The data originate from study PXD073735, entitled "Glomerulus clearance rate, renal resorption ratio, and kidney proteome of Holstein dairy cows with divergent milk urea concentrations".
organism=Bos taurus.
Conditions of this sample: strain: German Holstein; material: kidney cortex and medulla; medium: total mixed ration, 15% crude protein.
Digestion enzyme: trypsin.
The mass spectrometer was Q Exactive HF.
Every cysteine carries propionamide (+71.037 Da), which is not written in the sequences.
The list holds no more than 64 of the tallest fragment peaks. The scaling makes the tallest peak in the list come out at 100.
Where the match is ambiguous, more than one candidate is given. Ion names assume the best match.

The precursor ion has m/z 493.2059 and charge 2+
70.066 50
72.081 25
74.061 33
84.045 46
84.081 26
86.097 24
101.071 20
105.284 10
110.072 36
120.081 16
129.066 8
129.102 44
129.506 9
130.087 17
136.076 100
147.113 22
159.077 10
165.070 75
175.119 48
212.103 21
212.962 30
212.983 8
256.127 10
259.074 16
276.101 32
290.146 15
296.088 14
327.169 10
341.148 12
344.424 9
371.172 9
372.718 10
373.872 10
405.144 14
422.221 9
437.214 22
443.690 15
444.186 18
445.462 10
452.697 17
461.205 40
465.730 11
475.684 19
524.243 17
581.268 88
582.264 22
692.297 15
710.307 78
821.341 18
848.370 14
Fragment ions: 175.119: y1, 290.146: y2, 437.214: y3, 524.243: y4, 581.268: y5, 710.307: y6, 276.101: b2, 405.144: b3, 692.297: y6-H2O, 821.341: y7-NH3, 212.103: b2-CH4SO, 259.074: b2-NH3, 341.148: b3-CH4SO, 461.205: p-CH4SO^2+, 84.045: Imm-E-H2O, 101.071: Imm-Q, 120.081: Imm-F
Match: M[Oxidation]QEGSFDR
Posterior probability: 0.99
Elemental formula: C39H60N12O16S
Calculated monoisotopic mass: 984.3971 Da
Precursor mass error: +0.2 ppm
Taxon: Bos taurus
Order not fixed by the main ion series: M1-Q2